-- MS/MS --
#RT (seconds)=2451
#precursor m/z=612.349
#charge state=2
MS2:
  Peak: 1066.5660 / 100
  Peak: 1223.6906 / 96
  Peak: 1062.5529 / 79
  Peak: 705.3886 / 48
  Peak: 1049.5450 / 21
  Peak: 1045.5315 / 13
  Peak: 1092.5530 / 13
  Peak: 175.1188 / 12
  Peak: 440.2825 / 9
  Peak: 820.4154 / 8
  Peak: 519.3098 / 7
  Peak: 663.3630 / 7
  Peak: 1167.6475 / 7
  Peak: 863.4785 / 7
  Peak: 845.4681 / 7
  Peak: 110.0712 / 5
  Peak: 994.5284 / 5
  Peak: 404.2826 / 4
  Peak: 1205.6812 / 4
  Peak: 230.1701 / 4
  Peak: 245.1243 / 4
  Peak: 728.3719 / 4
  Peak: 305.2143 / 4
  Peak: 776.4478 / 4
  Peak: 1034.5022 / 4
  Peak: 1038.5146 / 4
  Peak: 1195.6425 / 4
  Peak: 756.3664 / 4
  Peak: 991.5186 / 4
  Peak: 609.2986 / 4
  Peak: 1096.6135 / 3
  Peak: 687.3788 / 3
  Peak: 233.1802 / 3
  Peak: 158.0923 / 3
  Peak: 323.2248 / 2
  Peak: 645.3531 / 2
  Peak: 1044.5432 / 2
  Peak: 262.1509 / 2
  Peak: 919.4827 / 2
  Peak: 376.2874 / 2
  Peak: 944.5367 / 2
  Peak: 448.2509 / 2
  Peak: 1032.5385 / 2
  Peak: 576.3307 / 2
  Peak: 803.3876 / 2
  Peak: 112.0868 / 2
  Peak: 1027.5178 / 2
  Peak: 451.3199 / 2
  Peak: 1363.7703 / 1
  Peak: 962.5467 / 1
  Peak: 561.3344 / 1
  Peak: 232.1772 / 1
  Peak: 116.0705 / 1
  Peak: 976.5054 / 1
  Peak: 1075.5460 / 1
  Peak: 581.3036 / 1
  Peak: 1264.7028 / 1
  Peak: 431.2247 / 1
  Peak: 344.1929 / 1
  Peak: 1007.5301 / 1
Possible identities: {"(tmtpro)-VN(deam)GSLSVSR": "confident"}
Mods: a TMTpro tag on the N-terminus and deamidation on N2
Formula: C45[13C]7H91N13[15N]2O18
Theoretical neutral mass: 1222.6842 Da
Bonds covered: 8 of 8
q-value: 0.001
From protein: Protein phosphatase 1E (Ppm1e, Q80Z30)
Taxon: Rattus norvegicus
Measured neutral mass: 1222.683 Da
Explained peaks: 112.0868 imm R-NH3; 158.0923 y1-NH3; 175.1188 y1; 245.1243 y2-NH3; 262.1509 y2; 305.2143 whole tag; 344.1929 y3-NH3; 376.2874 a1; 404.2826 b1; 431.2247 y4-NH3; 448.2509 y4; 519.3098 b2; 561.3344 y5; 576.3307 b3; 645.3531 b4-H2O; 663.3630 b4; 687.3788 y7-H2O; 705.3886 y7; 776.4478 b5; 803.3876 y8-NH3; 820.4154 y8; 845.4681 b6-H2O; 863.4785 b6; 944.5367 b7-H2O; 962.5467 b7; 1223.6906 p

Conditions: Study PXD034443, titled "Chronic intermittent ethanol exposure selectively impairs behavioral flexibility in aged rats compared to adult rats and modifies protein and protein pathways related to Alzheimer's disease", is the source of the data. Taxonomy: Rattus norvegicus. Experimental condition: material: hippocampus; time: aged (70 weeks old at start); tmt mix: ethanol gavage and water gavage rats; fraction: 22. Digest: trypsin. Acquisition instrument: Q Exactive HF.